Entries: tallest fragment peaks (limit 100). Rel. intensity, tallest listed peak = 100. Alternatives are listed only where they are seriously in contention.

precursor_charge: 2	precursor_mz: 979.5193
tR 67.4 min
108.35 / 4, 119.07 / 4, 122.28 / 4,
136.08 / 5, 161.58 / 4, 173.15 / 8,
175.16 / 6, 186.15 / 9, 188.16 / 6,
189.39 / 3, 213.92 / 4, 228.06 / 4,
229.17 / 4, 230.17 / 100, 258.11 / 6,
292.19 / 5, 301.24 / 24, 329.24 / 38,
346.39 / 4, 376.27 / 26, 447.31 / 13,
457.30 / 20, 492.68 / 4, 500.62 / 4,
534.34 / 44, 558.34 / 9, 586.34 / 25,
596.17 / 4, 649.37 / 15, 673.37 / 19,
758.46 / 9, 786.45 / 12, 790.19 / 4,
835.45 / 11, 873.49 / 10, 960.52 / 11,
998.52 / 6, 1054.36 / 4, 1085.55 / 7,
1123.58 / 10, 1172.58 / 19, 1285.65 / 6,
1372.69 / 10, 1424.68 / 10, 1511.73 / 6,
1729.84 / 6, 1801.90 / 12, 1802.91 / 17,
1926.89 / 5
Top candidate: [TMT6plex]-VQESLSSYWDSAK[TMT6plex]
Confidence: 99%
Formula: C82[13C]8H138N18[15N]2O28 | Share of listed intensity explained: 79% | Source protein: Apolipoprotein C-II (G1U2Q3) | Order not shown by the fragments: none
Assigned peaks:
376.27,y1
447.31,y2
534.34,y3
649.37,y4
835.45,y5
998.52,y6
1085.55,y7
1172.58,y8
1285.65,y9
1372.69,y10
329.24,b1
457.30,b2
586.34,b3
673.37,b4
786.45,b5
873.49,b6
960.52,b7
1123.58,b8
1424.68,b10
1511.73,b11
301.24,a1
558.34,a3
758.46,a5
258.11,internal-QE
136.08,immonium Y
230.17,intact tag

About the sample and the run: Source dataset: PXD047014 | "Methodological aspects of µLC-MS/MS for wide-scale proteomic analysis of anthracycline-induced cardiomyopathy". Species: Oryctolagus cuniculus. The study tests whether microflow LC-MS/MS can replace nanoflow LC-MS/MS for deep TMT-based proteomics, applied to rabbit left ventricular myocardium from severe daunorubicin-induced cardiomyopathy. Three daunorubicin-treated and three saline control rabbits were TMT-labelled, pooled, and analysed after 1D or 2D (high-pH fractionation) separation. Sample conditions: strain: New Zealand White; material: left ventricular myocardium; tmt channels: daunorubicin-treated and saline control, 3 animals each. enzyme=trypsin. The instrument was Q Exactive, and the fragmentation method was HCD.